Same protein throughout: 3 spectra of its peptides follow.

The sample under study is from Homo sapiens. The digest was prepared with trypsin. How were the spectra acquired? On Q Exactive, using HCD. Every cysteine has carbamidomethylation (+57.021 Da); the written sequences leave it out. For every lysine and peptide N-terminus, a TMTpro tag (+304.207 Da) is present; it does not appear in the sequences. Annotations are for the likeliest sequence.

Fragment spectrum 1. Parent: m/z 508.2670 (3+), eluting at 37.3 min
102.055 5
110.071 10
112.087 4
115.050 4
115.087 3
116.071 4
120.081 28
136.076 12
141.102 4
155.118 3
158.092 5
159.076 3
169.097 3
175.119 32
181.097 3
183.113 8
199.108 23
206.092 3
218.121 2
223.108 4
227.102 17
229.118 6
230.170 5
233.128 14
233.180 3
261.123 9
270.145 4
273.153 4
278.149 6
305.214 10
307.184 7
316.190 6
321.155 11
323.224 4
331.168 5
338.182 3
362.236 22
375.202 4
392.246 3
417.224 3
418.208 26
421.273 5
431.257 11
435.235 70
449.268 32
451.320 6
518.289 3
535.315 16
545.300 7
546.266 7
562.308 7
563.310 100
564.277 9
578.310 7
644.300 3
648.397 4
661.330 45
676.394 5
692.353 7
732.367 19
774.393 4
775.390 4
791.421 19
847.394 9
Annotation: b3 (563.31), y3 (435.24), y5 (661.33), y1 (175.12), b2 (449.27), y3-NH3 (418.21), int. PE-CO (199.11), b1 (362.24), y6 (732.37), b5 (791.42), int. PE (227.10), a3 (535.32), int. PY-CO (233.13), immonium Y (136.08), b2-H2O (431.26), y2-NH3 (321.16), intact tag (305.21), int. PY (261.12), y7 (847.39), y4 (564.28), b3-H2O (545.30), y4-H2O (546.27), int. LD (229.12), y1-NH3 (158.09), a2 (421.27), y5 2+ (331.17), b4 (676.39), immonium E (102.06), immonium R-NH3 (112.09), int. AP-CO (141.10), b5-NH3 (774.39), a4 (648.40), y2 (338.18), y3-H2O (417.22), int. AP (169.10), y5-NH3 (644.30), y3 2+ (218.12)
Possible sequences:
- GSNLDAPEPYR, 0.99

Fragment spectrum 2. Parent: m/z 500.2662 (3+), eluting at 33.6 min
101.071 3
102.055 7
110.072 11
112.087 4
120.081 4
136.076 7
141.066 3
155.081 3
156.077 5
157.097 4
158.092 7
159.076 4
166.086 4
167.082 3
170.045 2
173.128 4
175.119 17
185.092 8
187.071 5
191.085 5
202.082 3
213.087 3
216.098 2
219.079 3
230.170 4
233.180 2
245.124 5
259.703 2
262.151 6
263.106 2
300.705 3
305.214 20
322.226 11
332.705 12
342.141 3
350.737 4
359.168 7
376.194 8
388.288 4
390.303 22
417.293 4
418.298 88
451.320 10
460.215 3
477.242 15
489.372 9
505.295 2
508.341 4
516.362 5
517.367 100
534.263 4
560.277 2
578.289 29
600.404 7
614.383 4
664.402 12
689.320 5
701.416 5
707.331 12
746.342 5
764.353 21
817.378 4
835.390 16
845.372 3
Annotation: b2 (517.37), b1 (418.30), y5 (578.29), a1 (390.30), y7 (764.35), intact tag (305.21), y1 (175.12), y8 (835.39), y4 (477.24), b3 (664.40), y6 (707.33), a2 (489.37), y3 (376.19), immonium E (102.06), y3-NH3 (359.17), y1-NH3 (158.09), b3-CH4SO (600.40), y2 (262.15), y2-NH3 (245.12), y6-H2O (689.32), int. GE (187.07), y7-H2O (746.34), int. M[Oxidation]A-CO (191.09), immonium R-NH3 (112.09), int. GE-CO (159.08), y8-H2O (817.38), int. M[Oxidation]A (219.08), int. NS (202.08), y4-NH3 (460.22), int. TN (216.10), y5-H2O (560.28)
Possible sequences:
- LVM[Oxidation]AGETTNSR, 0.99

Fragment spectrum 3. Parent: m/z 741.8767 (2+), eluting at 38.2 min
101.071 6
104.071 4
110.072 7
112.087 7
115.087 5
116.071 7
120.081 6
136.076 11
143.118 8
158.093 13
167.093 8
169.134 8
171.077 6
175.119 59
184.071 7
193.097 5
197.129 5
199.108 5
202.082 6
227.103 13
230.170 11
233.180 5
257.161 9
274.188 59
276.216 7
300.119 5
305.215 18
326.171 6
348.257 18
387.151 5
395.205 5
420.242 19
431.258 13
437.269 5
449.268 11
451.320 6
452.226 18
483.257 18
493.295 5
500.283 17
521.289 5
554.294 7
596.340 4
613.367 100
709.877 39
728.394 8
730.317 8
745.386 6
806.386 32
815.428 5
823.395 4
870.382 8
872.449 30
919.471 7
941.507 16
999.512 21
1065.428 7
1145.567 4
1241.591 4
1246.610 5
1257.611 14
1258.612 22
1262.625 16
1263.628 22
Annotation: y5 (613.37), y2 (274.19), y1 (175.12), precursor-CH4SO 2+ (709.88), b5-CH4SO (806.39), y9-CH4SO (999.51), b1 (420.24), y4-NH3 (483.26), intact tag (305.22), y4 (500.28), y1-NH3 (158.09), y2-NH3 (257.16), b5 (870.38), y6 (728.39), b6-CH4SO (919.47), immonium R-NH3 (112.09), int. DLP (326.17), a2 (493.30), b2 (521.29), y7 (815.43), b8-CH4SO (1145.57), y5-NH3 (596.34)
Possible sequences:
- DTM[Oxidation]SDLPEVR, 0.99

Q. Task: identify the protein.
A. DNA (cytosine-5)-methyltransferase 1 (DNMT1, P26358).